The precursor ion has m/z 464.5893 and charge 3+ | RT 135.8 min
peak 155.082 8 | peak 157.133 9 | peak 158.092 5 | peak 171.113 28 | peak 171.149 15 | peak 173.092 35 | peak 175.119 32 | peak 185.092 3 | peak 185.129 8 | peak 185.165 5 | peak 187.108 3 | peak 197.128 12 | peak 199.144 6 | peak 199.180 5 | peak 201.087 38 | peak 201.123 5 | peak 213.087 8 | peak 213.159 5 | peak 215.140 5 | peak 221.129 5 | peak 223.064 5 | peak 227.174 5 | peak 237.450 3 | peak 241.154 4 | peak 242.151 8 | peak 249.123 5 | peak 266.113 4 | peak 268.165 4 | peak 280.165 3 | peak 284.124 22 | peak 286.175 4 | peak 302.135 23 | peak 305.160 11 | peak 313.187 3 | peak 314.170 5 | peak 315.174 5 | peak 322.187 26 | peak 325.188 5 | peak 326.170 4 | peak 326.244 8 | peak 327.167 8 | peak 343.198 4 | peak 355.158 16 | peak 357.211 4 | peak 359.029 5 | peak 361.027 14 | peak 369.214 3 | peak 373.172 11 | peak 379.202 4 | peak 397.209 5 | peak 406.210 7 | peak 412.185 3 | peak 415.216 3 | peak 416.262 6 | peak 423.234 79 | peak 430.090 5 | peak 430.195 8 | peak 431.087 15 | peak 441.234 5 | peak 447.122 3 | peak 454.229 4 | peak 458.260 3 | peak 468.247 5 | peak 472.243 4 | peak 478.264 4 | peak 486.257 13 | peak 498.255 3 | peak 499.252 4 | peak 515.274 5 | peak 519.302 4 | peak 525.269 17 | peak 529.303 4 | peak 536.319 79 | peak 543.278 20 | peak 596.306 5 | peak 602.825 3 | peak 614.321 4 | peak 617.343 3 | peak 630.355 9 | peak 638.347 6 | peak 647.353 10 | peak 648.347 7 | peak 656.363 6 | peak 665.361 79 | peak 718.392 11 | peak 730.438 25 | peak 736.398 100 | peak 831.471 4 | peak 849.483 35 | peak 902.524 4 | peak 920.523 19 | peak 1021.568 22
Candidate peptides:
* GIAETALAELTFR - firm
Chemical formula: C62H102N16O20
Explained intensity: 72%
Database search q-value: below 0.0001
From protein: Lipopolysaccharide assembly protein A domain-containing protein (aq_1558, O67508)
Location: 126-138
Species: Aquifex aeolicus
Fragment matches:
175.119: y1
322.187: y2
423.234: y3
536.319: y4
665.361: y5
736.398: y6
849.483: y7
920.523: y8
1021.568: y9
171.113: b2
242.151: b3
472.243: b5
543.278: b6
656.363: b7
158.092: y1-NH3
305.160: y2-NH3
406.210: y3-NH3
647.353: y5-H2O
718.392: y6-H2O
831.471: y7-H2O
454.229: b5-H2O
525.269: b6-H2O
638.347: b7-H2O
155.082: internal-TA-H2O
157.133: internal-IA-CO
173.092: internal-TA
185.129: internal-IA
197.128: internal-LT-H2O
201.087: internal-AE
215.140: internal-LT
221.129: internal-TF-CO
249.123: internal-TF
268.165: internal-TAL-H2O
284.124: internal-AET-H2O
286.175: internal-TAL
302.135: internal-AET
314.170: internal-IAE
357.211: internal-TALA
373.172: internal-AETA
415.216: internal-IAET

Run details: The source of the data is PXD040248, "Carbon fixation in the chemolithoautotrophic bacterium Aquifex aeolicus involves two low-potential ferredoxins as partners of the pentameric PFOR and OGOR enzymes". The sample analysed here came from Aquifex aeolicus. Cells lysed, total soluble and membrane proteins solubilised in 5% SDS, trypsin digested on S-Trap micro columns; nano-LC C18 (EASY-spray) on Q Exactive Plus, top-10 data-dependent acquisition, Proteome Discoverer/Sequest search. Sample details: strain: VF5; material: cells; medium: SME mineral medium with thiosulfate under H2/CO2; time: late exponential phase; extract: total protein extract (5% SDS), S-Trap digestion. The digesting enzyme was trypsin. Fragment ions were generated by HCD.